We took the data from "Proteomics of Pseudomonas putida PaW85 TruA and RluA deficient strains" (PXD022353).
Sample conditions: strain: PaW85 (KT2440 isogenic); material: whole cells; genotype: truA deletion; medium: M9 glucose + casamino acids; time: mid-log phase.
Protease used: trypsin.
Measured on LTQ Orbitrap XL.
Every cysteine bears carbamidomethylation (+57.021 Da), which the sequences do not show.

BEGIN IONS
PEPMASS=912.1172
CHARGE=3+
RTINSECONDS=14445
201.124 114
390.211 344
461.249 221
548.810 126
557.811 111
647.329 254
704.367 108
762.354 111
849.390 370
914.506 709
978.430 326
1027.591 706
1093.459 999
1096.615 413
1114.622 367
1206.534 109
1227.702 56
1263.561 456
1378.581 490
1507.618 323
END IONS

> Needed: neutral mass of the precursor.
2733.330 Da, obtained as 3 × (m/z − 1.00728).

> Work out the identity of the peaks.
390.211 y3; 461.249 y4; 647.329 y5; 762.354 y6; 849.390 y7; 978.430 y8; 1093.459 y9; 1206.534 y10; 1263.561 y11; 1378.581 y12; 1507.618 y13; 704.367 b6; 914.506 b8; 1027.591 b9; 1114.622 b10; 557.811 b10++; 1227.702 b11; 1096.615 b10-H2O; 548.810 b10-H2O++; 201.124 int IS

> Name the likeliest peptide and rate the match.
GLTERFPIISIEDGLDESDWAGWK (0.99)

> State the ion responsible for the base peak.
m/z: 1093.459 | Ion: y9 | Description: the last 9 residues (DESDWAGWK), charge 1+

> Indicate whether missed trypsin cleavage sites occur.
n = 1; after R5.

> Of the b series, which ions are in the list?
b6, b8, b9, b10 and b11.